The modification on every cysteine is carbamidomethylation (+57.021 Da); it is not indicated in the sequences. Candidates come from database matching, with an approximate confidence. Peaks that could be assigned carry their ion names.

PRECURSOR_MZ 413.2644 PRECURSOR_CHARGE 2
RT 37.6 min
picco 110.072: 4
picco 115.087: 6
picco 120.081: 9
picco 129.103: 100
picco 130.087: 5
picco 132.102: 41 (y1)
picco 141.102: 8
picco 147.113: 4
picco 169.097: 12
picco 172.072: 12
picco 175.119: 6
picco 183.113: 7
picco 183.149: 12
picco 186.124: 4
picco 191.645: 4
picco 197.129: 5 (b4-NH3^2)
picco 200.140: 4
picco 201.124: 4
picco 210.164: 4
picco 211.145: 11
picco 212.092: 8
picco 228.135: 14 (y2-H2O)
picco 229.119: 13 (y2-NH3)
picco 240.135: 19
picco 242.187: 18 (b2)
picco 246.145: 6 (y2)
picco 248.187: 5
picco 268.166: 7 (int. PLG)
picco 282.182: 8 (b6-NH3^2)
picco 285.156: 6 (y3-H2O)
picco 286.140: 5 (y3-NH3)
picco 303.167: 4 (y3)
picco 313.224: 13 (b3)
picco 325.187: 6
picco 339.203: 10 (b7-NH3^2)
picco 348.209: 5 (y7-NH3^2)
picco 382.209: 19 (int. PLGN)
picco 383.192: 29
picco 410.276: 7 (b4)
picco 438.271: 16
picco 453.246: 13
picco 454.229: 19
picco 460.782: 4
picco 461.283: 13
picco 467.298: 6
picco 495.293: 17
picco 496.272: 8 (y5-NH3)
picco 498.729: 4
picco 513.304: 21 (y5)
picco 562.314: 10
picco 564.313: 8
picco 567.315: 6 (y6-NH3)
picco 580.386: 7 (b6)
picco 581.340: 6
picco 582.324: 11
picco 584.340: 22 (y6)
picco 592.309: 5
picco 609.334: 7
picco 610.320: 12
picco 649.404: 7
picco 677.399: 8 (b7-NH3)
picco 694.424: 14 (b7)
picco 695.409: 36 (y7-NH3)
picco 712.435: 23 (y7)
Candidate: IKAPLGNL
Reliability: confident
Mods: none
Molecular formula: C38H68N10O10
Theoretical neutral mass: 824.5120 Da
Intensity explained: 43%
Bond coverage: 7 of 7
Protein match: ZP domain-containing protein-like isoform X1 (LOC116301747, A0A6P8IIX6)
Position in protein: 62-69
Peptide ends: one end was not made by the enzyme

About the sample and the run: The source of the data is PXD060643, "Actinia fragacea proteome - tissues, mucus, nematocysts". Organism of origin: Actinia fragacea. The digestion used trypsin. How were the spectra acquired? On Q Exactive HF, using HCD.